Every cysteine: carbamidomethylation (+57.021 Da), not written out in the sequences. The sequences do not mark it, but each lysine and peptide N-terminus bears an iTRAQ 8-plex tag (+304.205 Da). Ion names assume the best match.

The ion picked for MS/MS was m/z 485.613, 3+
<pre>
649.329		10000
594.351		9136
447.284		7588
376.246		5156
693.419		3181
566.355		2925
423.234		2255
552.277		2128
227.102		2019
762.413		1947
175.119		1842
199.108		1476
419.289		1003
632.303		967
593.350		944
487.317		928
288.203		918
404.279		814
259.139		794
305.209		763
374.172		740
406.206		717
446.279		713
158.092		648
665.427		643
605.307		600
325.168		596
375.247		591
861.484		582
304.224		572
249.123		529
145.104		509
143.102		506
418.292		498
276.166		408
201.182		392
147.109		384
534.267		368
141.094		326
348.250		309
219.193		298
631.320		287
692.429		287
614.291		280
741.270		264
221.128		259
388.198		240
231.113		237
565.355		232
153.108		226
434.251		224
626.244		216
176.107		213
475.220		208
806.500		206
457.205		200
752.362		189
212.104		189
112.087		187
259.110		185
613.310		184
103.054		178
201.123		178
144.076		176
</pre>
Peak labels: 649.329 [y5]; 594.351 [b3]; 447.284 [b2]; 376.246 [b1]; 693.419 [b4]; 566.355 [a3]; 423.234 [y3]; 552.277 [y4]; 227.102 [int PE]; 762.413 [y6]; 175.119 [y1]; 199.108 [int PE-CO]; 419.289 [a2]; 632.303 [y5-NH3]; 259.139 [y2-NH3]; 305.209 [whole tag]; 374.172 [int PEF]; 406.206 [y3-NH3]; 158.092 [y1-NH3]; 665.427 [a4]; 325.168 [y5^2]; 861.484 [y7]; 249.123 [int FT]; 276.166 [y2]; 534.267 [y4-H2O]; 348.250 [a1]; 631.320 [y5-H2O]; 221.128 [int FT-CO]; 231.113 [int FT-H2O]; 475.220 [int PEFT]; 806.500 [b5]; 112.087 [imm. R-NH3]
Proposed peptide: AAFVLPEFTR (prob. 99%)
Calculated monoisotopic mass: 1453.8236 Da
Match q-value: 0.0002
Protein: Spermidine synthase (Srm, Q64674)
Residues: 286-295
Measured neutral mass: 1453.817 Da
Residues whose order the peaks leave open: none

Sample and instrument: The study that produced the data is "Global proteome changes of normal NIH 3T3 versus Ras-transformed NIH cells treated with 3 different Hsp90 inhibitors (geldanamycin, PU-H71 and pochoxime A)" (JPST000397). The specimen is from Mus musculus. Experimental condition: material: cultured fibroblast cells; time: 24 h treatment; medium: DMEM with 10% fetal bovine serum; mixed in run: normal NIH-3T3 and Ras-transformed NIH-3T3 cells treated with vehicle (DMSO), geldanamycin, PU-H71 or pochoxime A. The proteins underwent trypsin digestion. Instrument for these spectra: TripleTOF 5600.